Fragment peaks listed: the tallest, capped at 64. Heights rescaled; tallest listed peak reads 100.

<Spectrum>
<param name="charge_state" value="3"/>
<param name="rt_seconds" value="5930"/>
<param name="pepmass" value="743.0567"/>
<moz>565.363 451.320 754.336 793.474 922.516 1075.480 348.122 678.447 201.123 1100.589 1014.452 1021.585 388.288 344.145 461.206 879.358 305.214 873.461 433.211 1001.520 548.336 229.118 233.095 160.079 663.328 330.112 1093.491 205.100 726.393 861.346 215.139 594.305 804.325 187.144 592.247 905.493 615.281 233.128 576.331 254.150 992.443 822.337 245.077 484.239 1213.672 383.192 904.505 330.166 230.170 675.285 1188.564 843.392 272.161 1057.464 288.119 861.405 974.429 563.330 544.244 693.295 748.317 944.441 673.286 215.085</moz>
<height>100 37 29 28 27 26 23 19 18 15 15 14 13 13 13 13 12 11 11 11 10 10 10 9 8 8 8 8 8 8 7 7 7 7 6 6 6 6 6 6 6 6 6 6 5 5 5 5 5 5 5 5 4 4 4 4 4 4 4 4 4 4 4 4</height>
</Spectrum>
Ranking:
* MTDIMTEGITIVEDINK[TMTpro], probability 99%
PTMs: a TMTpro tag on K17; Chemical formula: C89[13C]7H164N20[15N]2O33S2; Calculated mass: 2226.1448 Da; Precursor mass error: +1.6 ppm; Matched intensity: 72%; Bonds covered: 15 of 16; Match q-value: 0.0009; Protein match: Syntaxin-binding protein 1 (Stxbp1, P61765); Residues: 47-63; Species: Rattus norvegicus; Stretches of unproven order: M1-T2
Fragment matches: y1 (451.320), y2 (565.363), y3 (678.447), y4 (793.474), y5 (922.516), y6 (1021.585), b2 (233.095), b3 (348.122), b4 (461.206), b5 (592.247), b6 (693.295), b7 (822.337), b8 (879.358), b9 (992.443), b10 (1093.491), y2-NH3 (548.336), y5-H2O (904.505), y5-NH3 (905.493), b2-H2O (215.085), b3-H2O (330.112), b6-H2O (675.285), b7-H2O (804.325), b8-H2O (861.346), b9-H2O (974.429), b10-H2O (1075.480), b11-H2O (1188.564), a2 (205.100), a4 (433.211), int(IT-CO) (187.144), int(DI-CO) (201.123), int(IT) (215.139), int(DI) (229.118), int(ED) (245.077), int(GIT-H2O) (254.150), int(GIT) (272.161), int(TEG) (288.119), int(TDI) (330.166), int(VED) (344.145), intact tag (305.214)

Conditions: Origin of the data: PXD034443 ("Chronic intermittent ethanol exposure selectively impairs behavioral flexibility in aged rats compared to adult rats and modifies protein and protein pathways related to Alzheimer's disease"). The sample material stems from Rattus norvegicus. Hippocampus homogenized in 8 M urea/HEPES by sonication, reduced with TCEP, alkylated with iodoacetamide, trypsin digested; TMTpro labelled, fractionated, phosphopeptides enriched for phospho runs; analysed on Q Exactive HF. Recorded for this sample: material: hippocampus; time: young adult (8 weeks old at start); tmt mix: ethanol gavage and water gavage rats; fraction: 16. The peptides result from digestion with trypsin. Spectra from Q Exactive HF.